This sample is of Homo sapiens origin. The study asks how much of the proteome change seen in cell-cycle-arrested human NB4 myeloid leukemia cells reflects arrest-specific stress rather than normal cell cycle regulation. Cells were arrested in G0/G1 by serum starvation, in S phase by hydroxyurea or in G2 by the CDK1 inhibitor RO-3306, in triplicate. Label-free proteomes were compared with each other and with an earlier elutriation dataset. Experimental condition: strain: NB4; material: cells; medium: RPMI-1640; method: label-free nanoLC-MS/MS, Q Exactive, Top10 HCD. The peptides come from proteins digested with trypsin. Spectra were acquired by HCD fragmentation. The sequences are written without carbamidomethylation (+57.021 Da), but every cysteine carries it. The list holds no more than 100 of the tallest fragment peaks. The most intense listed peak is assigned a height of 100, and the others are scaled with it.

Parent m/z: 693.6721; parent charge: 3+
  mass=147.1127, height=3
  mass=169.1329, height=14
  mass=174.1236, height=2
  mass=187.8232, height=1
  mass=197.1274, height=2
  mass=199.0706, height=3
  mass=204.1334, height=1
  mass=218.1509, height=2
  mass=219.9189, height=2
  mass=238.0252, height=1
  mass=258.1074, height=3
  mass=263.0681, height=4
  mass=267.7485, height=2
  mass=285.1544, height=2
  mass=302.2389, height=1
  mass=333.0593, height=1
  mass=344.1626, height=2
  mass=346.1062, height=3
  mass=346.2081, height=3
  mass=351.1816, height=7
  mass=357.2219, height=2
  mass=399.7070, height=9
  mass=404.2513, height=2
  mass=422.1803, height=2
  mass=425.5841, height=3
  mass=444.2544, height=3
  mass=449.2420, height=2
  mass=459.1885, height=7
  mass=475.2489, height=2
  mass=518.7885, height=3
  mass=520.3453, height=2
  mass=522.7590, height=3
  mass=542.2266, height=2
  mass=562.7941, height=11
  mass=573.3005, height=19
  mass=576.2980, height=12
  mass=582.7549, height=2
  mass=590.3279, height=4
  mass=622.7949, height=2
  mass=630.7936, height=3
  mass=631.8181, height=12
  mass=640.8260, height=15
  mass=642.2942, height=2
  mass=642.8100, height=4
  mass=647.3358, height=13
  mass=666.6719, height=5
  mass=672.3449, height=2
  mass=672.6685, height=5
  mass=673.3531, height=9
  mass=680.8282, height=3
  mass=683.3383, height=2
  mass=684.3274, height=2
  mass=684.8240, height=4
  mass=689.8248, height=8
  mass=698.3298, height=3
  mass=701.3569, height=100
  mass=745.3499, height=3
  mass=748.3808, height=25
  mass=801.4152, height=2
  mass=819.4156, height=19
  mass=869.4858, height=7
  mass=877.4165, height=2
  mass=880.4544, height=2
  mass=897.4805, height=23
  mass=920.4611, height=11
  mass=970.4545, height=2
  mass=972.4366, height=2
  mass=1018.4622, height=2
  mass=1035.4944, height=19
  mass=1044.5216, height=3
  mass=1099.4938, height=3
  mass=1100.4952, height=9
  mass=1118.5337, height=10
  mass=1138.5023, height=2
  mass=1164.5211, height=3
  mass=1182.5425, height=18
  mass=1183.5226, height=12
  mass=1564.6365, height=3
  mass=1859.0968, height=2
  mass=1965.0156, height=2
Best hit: RSLSEQPVM(+15.99)DTATATEQAK
Match probability: 99%
Other candidates: -
PTMs: oxidation on M9
Molecular formula: C84H143N25O34S
Cleavages seen: 16 of 18
Protein: Negative elongation factor E (NELFE, P18615)
Protein positions: 48-66
Organism: Homo sapiens
Order not shown by the fragments: R1-L3
Annotation: b6 (701.3569), y7 (748.3808), b8 (897.4805), y10 (1035.4944), b5 (573.3005), y8 (819.4156), y11 (1182.5425), internal PV-CO (169.1329), y6 (647.3358), y5 (576.2980), y9 (920.4611), y11-CH4SO (1118.5337), b7++ (399.7070), y13++ (689.8248), internal PVM(+15.99)D (459.1885), b6++ (351.1816), a8 (869.4858), internal M(+15.99)D (263.0681), internal EQ (258.1074), y3 (346.2081), y1 (147.1127), y11-H2O (1164.5211), b9 (1044.5216), b9++ (522.7590), y14-NH3++ (745.3499), b4 (444.2544), b11++ (630.7936), y13-H2O++ (680.8282), y4 (475.2489), b6-NH3 (684.3274), b3 (357.2219), y10-NH3 (1018.4622), internal PVM(+15.99) (344.1626), y8-H2O (801.4152), y2 (218.1509), b8-NH3 (880.4544), b8++ (449.2420), b6-H2O (683.3383), internal PV (197.1274), y11-H2O++ (582.7549)